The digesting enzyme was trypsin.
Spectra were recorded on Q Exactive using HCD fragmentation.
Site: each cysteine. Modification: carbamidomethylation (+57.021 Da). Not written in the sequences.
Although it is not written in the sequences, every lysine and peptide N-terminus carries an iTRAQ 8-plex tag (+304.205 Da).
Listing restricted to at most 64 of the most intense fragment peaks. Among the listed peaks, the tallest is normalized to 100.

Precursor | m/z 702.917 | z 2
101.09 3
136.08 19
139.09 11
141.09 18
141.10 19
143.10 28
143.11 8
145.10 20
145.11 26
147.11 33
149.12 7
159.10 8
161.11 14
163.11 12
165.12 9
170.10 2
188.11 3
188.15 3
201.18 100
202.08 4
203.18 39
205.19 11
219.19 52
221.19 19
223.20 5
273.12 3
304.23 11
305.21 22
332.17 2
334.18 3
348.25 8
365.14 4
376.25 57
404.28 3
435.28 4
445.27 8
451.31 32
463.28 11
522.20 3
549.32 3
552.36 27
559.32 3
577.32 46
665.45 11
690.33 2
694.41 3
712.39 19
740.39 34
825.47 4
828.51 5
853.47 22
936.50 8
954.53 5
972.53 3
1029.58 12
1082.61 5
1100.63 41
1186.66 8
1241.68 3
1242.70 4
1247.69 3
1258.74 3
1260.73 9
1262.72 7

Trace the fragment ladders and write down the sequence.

The precursor is at m/z 702.917, its charge is 2+, and its neutral mass is 1403.819 Da.

The y ions, taken from the C-terminus, build up from water plus a proton (19.018):
y1 451.31: +432.29 = K(+304.21)
y2 552.36: +101.05 = T
y3 665.45: +113.09 = L/I
y4 828.51: +163.06 = Y
y6 1029.58: +201.07 = a gap that could be N + S
Whole peptide (MH+) minus the last y ion: 375.25 = A with the terminal +304.21

b ions, from the N-terminus, starting at a proton (1.007):
b1 376.25: +375.24 = A with the terminal +304.21
b2 463.28: +87.03 = S
b3 577.32: +114.04 = N
b4 740.39: +163.07 = Y
b5 853.47: +113.08 = L/I
The last b ion falls 533.35 short of MH+ minus water, which corresponds to a gap that could be K(+304.21) + T

The matching peptide is ASNYLTK; 1403.823 Da is its calculated mass. Note that the steps do not separate L from I.

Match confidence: 99%
Peaks accounted for: 136.08 immonium Y, 305.21 cleaved tag, 348.25 a1, 365.14 int. SNY, 376.25 b1, 445.27 b2-18, 451.31 y1, 463.28 b2, 549.32 a3, 552.36 y2, 577.32 b3, 665.45 y3, 694.41 precursor-17(2+), 712.39 a4, 740.39 b4, 825.47 a5, 828.51 y4, 853.47 b5, 936.50 b6-18, 1029.58 y6